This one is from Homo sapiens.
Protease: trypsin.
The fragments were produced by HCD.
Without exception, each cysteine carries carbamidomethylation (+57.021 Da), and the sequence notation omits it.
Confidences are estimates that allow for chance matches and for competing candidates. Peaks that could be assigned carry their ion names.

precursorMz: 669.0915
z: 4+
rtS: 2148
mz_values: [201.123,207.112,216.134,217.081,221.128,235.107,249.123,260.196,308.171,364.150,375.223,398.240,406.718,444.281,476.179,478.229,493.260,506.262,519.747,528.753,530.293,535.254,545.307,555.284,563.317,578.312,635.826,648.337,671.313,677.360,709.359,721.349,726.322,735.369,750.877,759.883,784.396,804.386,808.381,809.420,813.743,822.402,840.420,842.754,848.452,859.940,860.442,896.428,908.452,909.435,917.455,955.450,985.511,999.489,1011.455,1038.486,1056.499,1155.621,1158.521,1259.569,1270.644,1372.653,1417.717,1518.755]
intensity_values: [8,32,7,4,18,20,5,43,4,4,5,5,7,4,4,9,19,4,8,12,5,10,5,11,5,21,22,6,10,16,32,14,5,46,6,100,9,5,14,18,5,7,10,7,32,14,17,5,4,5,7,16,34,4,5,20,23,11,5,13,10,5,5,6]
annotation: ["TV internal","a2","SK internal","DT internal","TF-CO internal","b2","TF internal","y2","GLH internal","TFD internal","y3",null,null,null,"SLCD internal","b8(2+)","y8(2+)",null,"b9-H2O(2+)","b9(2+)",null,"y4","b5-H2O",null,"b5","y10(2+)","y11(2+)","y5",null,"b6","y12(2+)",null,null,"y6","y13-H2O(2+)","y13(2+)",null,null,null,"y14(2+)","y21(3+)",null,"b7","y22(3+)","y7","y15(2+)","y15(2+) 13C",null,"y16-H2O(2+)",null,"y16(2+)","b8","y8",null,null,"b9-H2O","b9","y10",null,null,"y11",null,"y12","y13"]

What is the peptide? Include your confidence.
  FSSKLNYDTVTFDGLHISLCDLK, probable, 90%

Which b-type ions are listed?
b2, b5, b6, b7, b8 and b9.

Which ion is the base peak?
Ion: y13(2+). m/z: 759.883. Corresponds to the last 13 residues (TFDGLHISLCDLK), charge 2+.

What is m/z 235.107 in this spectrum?
The ion b2 accounts for m/z 235.107: the first 2 residues (FS), charge 1+.